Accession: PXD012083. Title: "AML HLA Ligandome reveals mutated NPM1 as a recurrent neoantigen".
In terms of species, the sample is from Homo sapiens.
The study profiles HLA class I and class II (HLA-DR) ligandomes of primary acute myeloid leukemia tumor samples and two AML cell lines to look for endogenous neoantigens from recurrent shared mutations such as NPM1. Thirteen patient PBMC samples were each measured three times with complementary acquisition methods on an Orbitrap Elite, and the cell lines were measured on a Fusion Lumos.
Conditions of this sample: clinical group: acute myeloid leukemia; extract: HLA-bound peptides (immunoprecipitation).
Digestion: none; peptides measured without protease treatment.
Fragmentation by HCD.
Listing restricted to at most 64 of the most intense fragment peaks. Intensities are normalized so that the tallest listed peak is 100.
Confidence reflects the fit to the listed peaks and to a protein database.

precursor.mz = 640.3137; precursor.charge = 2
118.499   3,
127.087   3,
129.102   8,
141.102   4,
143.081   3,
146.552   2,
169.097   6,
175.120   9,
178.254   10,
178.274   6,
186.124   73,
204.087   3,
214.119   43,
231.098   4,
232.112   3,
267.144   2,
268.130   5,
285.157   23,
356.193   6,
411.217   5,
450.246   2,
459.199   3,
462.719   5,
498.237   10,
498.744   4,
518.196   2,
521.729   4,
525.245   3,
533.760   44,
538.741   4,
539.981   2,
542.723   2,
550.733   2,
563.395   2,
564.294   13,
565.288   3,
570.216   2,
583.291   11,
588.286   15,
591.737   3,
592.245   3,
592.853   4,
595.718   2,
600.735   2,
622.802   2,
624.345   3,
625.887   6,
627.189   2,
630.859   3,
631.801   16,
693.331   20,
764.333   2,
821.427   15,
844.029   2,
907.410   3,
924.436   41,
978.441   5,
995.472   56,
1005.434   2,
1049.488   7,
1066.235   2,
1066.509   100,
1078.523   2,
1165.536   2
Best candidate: NVAACKENFQR, very high, 99%
Molecular formula: C53H86N18O17S; Calculated mass: 1278.6139 Da; Precursor mass error: -0.8 ppm; Share of listed intensity explained: 79%; Bonds covered: 9 of 10; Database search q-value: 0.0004; Protein's organism: Homo sapiens; Precursor neutral mass: 1278.613 Da
Interpreted peaks: 143.08 internal-AA | 175.12 y1 | 186.12 a2 | 214.12 b2 | 232.11 internal-CK | 267.14 b3-H2O | 268.13 b3-NH3 | 285.16 b3 | 356.19 b4 | 411.22 y6++ | 450.25 y3 | 459.20 b5 | 462.72 y7++ | 498.24 y8++ | 525.25 y9-NH3++ | 533.76 y9++ | 564.29 y4 | 583.29 y10++ | 631.80 parent-NH3++ | 693.33 y5 | 821.43 y6 | 907.41 y7-NH3 | 924.44 y7 | 978.44 y8-NH3 | 995.47 y8 | 1049.49 y9-NH3 | 1066.51 y9